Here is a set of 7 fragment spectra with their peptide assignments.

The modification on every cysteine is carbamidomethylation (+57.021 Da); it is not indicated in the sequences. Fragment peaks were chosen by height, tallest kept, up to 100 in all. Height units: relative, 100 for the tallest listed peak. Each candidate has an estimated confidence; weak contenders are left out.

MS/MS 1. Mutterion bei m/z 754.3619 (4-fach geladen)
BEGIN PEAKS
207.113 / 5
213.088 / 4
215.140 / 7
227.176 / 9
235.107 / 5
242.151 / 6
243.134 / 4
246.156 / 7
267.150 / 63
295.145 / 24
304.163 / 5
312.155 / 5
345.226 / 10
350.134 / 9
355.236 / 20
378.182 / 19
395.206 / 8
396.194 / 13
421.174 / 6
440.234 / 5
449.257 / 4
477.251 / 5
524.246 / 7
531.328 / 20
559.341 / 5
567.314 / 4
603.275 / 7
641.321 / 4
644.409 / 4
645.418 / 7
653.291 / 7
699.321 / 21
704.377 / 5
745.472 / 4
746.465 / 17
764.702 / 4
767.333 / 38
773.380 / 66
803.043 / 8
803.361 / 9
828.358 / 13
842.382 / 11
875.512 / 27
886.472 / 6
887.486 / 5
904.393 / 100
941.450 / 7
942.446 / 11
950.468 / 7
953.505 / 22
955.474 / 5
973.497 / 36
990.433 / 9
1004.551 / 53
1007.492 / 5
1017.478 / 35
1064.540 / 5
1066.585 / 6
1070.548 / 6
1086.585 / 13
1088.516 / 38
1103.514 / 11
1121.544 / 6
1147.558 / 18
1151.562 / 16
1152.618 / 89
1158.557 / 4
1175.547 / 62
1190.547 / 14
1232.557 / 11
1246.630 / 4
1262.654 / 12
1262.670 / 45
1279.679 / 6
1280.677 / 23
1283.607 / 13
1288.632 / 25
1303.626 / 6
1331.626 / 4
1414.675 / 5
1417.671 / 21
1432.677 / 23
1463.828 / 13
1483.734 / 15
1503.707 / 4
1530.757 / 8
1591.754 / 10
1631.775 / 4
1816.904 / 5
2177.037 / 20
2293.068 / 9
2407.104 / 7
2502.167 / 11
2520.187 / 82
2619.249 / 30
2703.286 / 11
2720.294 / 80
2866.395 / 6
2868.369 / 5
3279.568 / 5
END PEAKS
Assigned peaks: internal-LE-28 = 215.140, internal-LE = 243.134, a2 = 267.150, b2 = 295.145, internal-EGY = 350.134, b3-18 = 378.182, y3 = 395.206, b3 = 396.194, b4-18 = 477.251, y4 = 524.246, y5 = 653.291, y19(3+) = 764.702, y6 = 767.333, y20(3+) = 803.043, y7 = 904.393, y8 = 1017.478, y9 = 1088.516, y10 = 1175.547, y11 = 1288.632, y12 = 1417.671, y13 = 1530.757, y18 = 2177.037, y20 = 2407.104, y21-18 = 2502.167, y21 = 2520.187, y22 = 2619.249, y23-17 = 2703.286, y23 = 2720.294
Sequence: FFTVLDDDRNNFLEISAIHNEEGYR
Reliability: 99%
Other contenders: none
Elemental formula: C134H196N36O44; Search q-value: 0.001

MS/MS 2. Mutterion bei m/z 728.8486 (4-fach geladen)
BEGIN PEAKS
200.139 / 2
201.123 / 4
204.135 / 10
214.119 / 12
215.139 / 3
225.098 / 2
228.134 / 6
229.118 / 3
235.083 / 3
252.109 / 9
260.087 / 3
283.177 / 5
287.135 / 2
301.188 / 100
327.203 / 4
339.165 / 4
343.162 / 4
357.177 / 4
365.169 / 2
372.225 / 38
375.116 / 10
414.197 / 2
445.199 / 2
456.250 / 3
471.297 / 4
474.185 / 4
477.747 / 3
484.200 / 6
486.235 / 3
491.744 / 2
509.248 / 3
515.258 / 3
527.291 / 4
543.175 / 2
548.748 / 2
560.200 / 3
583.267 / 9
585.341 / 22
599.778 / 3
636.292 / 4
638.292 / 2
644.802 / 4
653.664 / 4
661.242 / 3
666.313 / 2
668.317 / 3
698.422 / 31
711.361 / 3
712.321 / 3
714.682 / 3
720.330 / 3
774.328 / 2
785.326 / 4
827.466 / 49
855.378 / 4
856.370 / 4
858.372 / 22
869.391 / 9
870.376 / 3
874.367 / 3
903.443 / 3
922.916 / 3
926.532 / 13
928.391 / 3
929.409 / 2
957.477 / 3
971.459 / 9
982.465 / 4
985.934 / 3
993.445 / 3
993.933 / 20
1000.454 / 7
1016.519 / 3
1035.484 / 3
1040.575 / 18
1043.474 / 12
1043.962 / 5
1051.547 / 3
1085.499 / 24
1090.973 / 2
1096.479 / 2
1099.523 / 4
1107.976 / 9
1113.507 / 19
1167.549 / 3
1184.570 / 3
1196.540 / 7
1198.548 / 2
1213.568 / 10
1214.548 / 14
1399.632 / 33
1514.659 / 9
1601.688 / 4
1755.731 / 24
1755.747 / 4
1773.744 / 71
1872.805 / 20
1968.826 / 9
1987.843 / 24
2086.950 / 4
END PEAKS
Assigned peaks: internal-IN-28 = 200.139, internal-VE-28 = 201.123, y2 = 204.135, internal-VN = 214.119, internal-LT = 215.139, internal-IN = 228.134, internal-VE = 229.118, b2-17 = 235.083, b2 = 252.109, internal-SGD = 260.087, y3-18 = 283.177, internal-TGQ = 287.135, y3 = 301.188, internal-INV = 327.203, internal-EIN-18 = 339.165, internal-NVE = 343.162, internal-EIN = 357.177, y4 = 372.225, y5 = 471.297, b4 = 509.248, y6 = 585.341, b11(2+) = 636.292, b5 = 638.292, y7 = 698.422, b6 = 785.326, y8 = 827.466, y9 = 926.532, b18(2+) = 993.445, y10 = 1040.575, b9-17 = 1096.479, b9 = 1113.507, b10-18 = 1196.540, b10 = 1214.548, b12 = 1399.632, b16-17 = 1755.731, b18-17 = 1968.826
Sequence: NHKEEM(ox)SQLTGQNSGDVNVEINVAPGK picked at isotope +1
Reliability: 90%
Other contenders: none
Elemental formula: C119H195N37O46S

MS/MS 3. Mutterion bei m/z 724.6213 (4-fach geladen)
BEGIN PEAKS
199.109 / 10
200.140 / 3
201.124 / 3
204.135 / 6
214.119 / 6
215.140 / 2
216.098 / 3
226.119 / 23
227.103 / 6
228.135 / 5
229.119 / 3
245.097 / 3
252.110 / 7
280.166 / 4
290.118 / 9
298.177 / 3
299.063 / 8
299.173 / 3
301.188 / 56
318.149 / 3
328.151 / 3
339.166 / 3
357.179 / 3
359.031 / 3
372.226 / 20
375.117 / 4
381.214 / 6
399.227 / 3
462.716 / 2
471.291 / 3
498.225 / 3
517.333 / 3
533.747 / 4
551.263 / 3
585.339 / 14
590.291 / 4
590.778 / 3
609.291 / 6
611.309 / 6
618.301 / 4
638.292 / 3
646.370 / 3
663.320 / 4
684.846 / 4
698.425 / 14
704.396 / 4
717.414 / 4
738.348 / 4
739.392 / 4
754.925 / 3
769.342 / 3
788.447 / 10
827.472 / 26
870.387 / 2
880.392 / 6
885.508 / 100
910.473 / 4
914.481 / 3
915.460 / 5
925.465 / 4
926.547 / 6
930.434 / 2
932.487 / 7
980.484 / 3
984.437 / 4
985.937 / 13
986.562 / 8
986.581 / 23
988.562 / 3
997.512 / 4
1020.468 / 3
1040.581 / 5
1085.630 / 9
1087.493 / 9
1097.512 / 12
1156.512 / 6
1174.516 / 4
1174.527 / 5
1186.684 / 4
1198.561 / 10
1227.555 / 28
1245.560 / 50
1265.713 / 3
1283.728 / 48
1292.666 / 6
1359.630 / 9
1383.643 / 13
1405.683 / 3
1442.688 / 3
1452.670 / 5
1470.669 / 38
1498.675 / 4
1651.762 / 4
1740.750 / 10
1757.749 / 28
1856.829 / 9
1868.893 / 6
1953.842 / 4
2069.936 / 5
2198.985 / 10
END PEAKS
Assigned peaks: internal-PTV-18 = 280.166, internal-PTV = 298.177, internal-PET = 328.151, internal-PTVT = 399.227, internal-PAAEE = 498.225, y4 = 517.333, b10(2+) = 533.747, internal-PAAEEL = 611.309, y5 = 646.370, y6 = 717.414, y14(2+) = 754.925, y7 = 788.447, y8 = 885.508, y9 = 986.562, y10 = 1085.630, y11 = 1186.684, b24-18(2+) = 1245.560, y12-18 = 1265.713, y12 = 1283.728
Sequence: AAPETATTHWYSAPQPTVTPAAEELKK
Reliability: 90%
Other contenders: none
Elemental formula: C130H199N33O42; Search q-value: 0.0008

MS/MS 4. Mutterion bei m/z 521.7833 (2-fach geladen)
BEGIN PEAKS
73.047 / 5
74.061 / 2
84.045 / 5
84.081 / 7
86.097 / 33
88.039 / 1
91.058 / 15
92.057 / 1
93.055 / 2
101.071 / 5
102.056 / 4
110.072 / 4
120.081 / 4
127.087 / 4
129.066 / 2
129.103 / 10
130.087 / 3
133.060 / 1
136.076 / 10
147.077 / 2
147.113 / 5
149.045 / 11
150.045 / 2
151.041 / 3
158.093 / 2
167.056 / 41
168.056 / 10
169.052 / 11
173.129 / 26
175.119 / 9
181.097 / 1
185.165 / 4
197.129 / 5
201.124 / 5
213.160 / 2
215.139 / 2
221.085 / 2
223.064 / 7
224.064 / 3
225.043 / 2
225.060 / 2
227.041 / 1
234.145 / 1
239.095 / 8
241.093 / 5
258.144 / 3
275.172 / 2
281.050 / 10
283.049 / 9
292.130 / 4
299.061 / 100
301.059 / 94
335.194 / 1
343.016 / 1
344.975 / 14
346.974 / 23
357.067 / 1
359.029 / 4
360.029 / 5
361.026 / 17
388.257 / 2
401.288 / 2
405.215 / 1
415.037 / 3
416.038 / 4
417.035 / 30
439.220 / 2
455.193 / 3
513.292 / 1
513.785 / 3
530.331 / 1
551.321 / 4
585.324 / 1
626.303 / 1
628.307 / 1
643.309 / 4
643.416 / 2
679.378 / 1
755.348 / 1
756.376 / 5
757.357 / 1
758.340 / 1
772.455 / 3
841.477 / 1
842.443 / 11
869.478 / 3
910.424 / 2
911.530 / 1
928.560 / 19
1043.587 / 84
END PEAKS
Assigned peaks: a1 = 74.061, Imm-Q-17 = 84.045, Imm-K-17 = 84.081, Imm-L/I = 86.097, Imm-Q = 101.071, y1-18 = 129.103, y1-17 = 130.087, Imm-Y = 136.076, y1 = 147.113, a2 = 173.129, b2 = 201.124, y2-17 = 258.144, y2 = 275.172, y3 = 388.257, y4 = 551.321, y5 = 679.378, y6 = 842.443
Sequence: TVYQYLQK
Reliability: 90%
Other contenders: none
Elemental formula: C49H75N11O14; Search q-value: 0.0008

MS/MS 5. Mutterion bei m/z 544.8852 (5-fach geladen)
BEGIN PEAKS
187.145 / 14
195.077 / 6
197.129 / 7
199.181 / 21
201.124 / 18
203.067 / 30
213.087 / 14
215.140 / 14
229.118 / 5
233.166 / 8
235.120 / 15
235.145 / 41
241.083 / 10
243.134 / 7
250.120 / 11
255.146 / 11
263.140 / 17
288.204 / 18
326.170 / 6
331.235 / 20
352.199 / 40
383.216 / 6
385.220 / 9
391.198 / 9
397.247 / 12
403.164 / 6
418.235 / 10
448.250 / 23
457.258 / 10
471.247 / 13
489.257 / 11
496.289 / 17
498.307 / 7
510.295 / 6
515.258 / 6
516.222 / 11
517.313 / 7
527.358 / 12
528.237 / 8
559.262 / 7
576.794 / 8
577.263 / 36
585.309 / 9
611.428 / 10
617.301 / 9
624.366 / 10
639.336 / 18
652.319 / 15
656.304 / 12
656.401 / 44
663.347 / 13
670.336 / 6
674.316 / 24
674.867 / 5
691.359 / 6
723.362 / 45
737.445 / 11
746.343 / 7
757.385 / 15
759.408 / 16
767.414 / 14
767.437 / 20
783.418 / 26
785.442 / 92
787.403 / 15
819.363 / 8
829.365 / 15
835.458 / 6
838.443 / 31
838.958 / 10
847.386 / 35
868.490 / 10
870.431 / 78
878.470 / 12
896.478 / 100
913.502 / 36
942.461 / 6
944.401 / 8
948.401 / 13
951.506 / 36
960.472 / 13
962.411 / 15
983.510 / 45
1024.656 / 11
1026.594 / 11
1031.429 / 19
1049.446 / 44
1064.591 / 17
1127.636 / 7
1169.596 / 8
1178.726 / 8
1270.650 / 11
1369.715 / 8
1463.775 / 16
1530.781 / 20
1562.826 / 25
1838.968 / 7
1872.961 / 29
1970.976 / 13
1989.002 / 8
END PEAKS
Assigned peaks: y2 = 255.146, y3 = 352.199, b3 = 391.198, y4-18 = 471.247, y4 = 489.257, b5 = 577.263, y5 = 652.319, b6-18 = 656.304, b6 = 674.316, y6 = 723.362, a7 = 759.408, b7 = 787.403, y7 = 870.431, y8 = 983.510
Sequence: FKDEGPILFVHTGGAPALFAYHPHV
Reliability: 90%
Other contenders: none
Elemental formula: C131H186N32O32; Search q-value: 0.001

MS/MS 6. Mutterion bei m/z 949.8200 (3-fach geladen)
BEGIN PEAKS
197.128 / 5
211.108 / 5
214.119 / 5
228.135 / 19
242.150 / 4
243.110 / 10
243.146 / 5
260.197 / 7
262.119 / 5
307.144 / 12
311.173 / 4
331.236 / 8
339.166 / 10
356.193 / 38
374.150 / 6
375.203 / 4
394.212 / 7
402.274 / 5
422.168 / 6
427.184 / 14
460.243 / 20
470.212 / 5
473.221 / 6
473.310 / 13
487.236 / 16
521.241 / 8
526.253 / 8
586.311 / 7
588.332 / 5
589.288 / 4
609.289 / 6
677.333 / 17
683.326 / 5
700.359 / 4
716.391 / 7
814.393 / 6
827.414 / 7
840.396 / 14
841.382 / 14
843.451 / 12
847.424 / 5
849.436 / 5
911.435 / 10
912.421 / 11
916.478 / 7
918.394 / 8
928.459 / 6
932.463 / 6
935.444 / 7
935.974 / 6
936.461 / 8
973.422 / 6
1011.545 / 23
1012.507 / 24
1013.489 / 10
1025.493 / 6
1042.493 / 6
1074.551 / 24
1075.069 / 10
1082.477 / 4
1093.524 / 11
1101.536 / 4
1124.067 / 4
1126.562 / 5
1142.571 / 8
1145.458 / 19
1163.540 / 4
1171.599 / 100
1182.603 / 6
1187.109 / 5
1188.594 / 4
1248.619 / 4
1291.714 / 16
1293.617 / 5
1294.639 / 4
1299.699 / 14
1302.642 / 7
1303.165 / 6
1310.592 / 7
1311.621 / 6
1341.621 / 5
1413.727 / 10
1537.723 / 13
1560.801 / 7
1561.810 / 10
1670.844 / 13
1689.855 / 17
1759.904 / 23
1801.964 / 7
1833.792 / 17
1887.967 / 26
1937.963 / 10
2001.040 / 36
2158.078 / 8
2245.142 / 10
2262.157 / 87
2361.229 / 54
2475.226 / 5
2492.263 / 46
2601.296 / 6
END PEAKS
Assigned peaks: b2-17 = 211.108, internal-VN = 214.119, b2 = 228.135, internal-LQ = 242.150, internal-NQ = 243.110, internal-NK = 243.146, y2 = 260.197, internal-NF = 262.119, y3 = 331.236, b3-17 = 339.166, b3 = 356.193, internal-NQM = 374.150, internal-NFL = 375.203, y4 = 402.274, b4-17 = 470.212, internal-NQMV = 473.221, y5 = 473.310, b4 = 487.236, b5 = 586.311, y6 = 588.332, b6-17 = 683.326, y7 = 716.391, b7 = 847.424, y9 = 916.478, y18-17(2+) = 935.974, y11 = 1074.551, b10-17 = 1142.571, y12 = 1171.599, b24(2+) = 1294.639, y13 = 1299.699, y14 = 1413.727, y15 = 1560.801, y15 13C = 1561.810, y16-18 = 1670.844, y17 = 1759.904, y18 = 1887.967, y19 = 2001.040, y21-17 = 2245.142, y21 = 2262.157, y22 = 2361.229, y23-17 = 2475.226, y23 = 2492.263
Sequence: LNQMVNFLQAQFNKPSAAEQDAAALK
Reliability: 99%
Other contenders: none
Elemental formula: C125H199N35O39S; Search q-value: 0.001

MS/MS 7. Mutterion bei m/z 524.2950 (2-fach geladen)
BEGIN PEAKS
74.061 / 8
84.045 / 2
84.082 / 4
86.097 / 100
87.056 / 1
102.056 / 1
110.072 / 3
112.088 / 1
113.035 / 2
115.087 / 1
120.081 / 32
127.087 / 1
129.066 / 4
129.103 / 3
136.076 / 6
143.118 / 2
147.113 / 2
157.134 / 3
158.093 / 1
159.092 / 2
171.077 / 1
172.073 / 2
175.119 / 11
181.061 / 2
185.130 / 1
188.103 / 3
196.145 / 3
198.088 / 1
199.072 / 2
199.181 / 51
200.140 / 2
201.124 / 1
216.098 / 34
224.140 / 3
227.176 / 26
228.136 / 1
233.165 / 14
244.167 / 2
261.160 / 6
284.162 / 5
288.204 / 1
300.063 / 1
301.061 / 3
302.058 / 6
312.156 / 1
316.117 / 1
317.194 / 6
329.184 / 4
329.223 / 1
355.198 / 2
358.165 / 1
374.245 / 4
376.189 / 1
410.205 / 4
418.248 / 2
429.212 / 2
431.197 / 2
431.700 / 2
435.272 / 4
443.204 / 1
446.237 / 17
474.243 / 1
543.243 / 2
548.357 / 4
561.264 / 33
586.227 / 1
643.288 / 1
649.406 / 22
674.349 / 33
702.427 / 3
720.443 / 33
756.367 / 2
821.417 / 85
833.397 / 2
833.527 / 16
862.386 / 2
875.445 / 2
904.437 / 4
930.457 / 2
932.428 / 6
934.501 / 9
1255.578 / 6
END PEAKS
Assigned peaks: Imm-E-18 = 84.045, Imm-L/I = 86.097, Imm-E = 102.056, Imm-R-17 = 112.088, Imm-F = 120.081, y1-17 = 158.093, y1 = 175.119, a2 = 199.181, b2 = 227.176, internal-LF-28 = 233.165, internal-LF = 261.160, internal-DEA = 316.117, y3 = 317.194, b3 = 374.245, internal-FLD = 376.189, y4-17 = 429.212, y4 = 446.237, y5 = 561.264, y6 = 674.349, y7 = 821.417, y8 = 934.501
Sequence: LLFLDEAAR
Reliability: 99%
Other contenders: none
Elemental formula: C48H78N12O14; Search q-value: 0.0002

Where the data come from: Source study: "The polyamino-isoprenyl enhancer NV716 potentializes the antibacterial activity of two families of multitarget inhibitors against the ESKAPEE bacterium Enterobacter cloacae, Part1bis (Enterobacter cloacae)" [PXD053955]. The specimen is from Enterobacter cloacae. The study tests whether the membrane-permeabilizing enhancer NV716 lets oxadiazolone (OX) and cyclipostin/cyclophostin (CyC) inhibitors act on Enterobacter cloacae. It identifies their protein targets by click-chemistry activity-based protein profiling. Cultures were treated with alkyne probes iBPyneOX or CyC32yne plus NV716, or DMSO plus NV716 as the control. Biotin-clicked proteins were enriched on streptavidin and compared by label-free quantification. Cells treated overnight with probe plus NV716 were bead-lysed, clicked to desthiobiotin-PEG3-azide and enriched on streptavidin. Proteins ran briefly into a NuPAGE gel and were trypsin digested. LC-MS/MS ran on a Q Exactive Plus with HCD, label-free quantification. Protein digestion was performed with trypsin. Note that the instrument was Q Exactive Plus. Charge deconvolution was applied to those fragments whose charge was readable.